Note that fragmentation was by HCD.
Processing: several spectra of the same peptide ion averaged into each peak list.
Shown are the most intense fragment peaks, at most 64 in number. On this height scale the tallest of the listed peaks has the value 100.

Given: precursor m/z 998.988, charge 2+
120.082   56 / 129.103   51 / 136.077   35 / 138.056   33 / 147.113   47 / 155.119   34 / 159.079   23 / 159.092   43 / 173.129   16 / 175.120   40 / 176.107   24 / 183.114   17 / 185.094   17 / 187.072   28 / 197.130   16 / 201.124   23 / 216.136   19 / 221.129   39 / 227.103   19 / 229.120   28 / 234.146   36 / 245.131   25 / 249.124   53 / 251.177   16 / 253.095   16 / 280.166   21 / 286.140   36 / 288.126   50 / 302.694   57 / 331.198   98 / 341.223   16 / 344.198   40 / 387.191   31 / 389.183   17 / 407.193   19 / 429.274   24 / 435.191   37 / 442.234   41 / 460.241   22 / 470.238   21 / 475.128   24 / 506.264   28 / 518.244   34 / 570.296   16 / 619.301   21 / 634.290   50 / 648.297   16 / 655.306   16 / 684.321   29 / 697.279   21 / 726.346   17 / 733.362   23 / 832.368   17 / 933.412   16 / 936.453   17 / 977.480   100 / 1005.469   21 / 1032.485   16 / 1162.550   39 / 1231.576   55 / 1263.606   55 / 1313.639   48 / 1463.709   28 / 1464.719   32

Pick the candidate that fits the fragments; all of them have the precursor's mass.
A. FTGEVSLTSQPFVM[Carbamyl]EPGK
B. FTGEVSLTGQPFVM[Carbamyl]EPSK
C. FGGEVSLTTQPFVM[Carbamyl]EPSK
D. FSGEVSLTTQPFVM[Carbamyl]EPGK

Answer B: FTGEVSLTGQPFVM[Carbamyl]EPSK. Totals of matched b and y ions: 6 for A, 12 for B, 7 for C and 1 for D.

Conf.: very strong
What each peak is: 120.082 Imm-F; 129.103 y_1-H2O; 147.113 y_1; 216.136 y_2-H2O; 221.129 a_2; 234.146 y_2; 249.124 b_2; 286.140 int. GEV; 331.198 y_3; 344.198 int. PFV; 387.191 int. TGEV; 407.193 a_4; 435.191 b_4; 442.234 y_4-H2O; 460.241 y_4; 518.244 int. PFVM[Carbamyl]; 634.290 y_5; 733.362 y_6; 977.480 y_8; 1162.550 y_10; 1263.606 y_11; 1463.709 y_13; 1464.719 y_13 M+1